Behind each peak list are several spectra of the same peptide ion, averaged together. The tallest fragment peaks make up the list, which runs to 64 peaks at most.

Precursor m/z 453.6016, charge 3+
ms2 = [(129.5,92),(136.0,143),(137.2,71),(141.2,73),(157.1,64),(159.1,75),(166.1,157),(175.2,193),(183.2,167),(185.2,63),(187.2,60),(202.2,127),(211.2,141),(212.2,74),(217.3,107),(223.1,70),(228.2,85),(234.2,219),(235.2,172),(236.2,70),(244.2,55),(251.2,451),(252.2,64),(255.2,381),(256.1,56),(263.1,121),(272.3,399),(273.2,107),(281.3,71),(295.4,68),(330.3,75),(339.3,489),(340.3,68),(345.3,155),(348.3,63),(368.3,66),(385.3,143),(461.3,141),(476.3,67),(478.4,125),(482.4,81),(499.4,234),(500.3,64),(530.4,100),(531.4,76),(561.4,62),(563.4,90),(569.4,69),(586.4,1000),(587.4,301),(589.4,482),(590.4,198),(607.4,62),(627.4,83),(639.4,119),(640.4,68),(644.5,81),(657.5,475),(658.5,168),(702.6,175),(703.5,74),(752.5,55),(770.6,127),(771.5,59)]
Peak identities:
m/z 586.4: y_5
m/z 589.4: b_5
m/z 657.5: y_6
m/z 251.2: b_2
m/z 272.3: y_2
m/z 587.4: y_5 13C
m/z 499.4: y_4
m/z 590.4: b_5 13C
m/z 175.2: y_1
m/z 702.6: b_6
m/z 658.5: y_6 13C
m/z 385.3: y_3
m/z 461.3: b_4
m/z 770.6: y_7
m/z 639.4: y_6-H2O
m/z 330.3: b_3-H2O
m/z 703.5: b_6 13C
m/z 223.1: a_2
m/z 569.4: y_5-NH3
m/z 295.4: b_5^2
m/z 368.3: y_3-NH3
m/z 500.3: y_4 13C
m/z 348.3: b_3
m/z 561.4: a_5
m/z 771.5: y_7 13C
Peptide: IHPLQIASNLPR
P(correct): 0.99
Molecular formula: C61H103N19O16
Calculated monoisotopic mass: 1357.7830 Da
Intensity explained: 54%
Backbone bonds with an ion: 10 of 11
Order taken from the database: I1-H2

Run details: Origin (species): Zea mays. Fragment ions were generated by HCD. The fragment scans are low resolution (about ±0.5 m/z).